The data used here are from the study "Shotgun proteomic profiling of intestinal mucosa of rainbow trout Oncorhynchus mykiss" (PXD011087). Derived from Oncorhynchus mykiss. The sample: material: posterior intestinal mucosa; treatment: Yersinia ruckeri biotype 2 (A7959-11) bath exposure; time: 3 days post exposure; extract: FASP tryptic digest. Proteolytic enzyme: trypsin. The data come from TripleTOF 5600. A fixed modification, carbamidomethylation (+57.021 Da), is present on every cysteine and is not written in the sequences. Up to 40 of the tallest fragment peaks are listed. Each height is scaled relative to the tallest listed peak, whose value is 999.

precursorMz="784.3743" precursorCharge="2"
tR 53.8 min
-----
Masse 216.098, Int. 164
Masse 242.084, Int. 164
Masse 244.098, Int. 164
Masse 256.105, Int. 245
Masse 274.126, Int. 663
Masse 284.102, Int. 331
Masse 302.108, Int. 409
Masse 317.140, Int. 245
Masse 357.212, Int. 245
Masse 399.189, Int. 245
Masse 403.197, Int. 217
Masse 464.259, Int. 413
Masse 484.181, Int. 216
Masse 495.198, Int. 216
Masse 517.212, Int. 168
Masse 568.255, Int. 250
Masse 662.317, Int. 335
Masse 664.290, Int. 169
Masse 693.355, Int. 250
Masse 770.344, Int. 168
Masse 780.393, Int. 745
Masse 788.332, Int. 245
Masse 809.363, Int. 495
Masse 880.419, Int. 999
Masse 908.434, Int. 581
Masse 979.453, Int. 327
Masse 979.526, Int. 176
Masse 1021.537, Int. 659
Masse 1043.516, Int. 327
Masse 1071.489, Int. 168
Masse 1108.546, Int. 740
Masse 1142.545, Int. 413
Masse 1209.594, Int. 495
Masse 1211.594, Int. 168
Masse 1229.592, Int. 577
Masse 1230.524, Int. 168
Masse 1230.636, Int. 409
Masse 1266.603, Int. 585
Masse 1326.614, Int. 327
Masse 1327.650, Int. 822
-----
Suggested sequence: DWGTSLQSTQSMVK
ID confidence: 99%
Formula: C66H106N18O24S | Theoretical neutral mass: 1566.7348 Da | Explained intensity: 38% | Cleavages seen: 8 of 13 | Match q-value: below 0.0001 | Measured neutral mass: 1566.734 Da | Residues the ladder does not order: D1-W2, T9-Q10, S11-K14
Peak identities: 780.393 = y7, 1108.546 = y10, 1021.537 = y9, 1266.603 = y12, 908.434 = y8, 1209.594 = y11, 464.259 = y4, 302.108 = b2, 284.102 = b2-H2O, 693.355 = y6, 317.140 = internal-QST, 770.344 = b7-H2O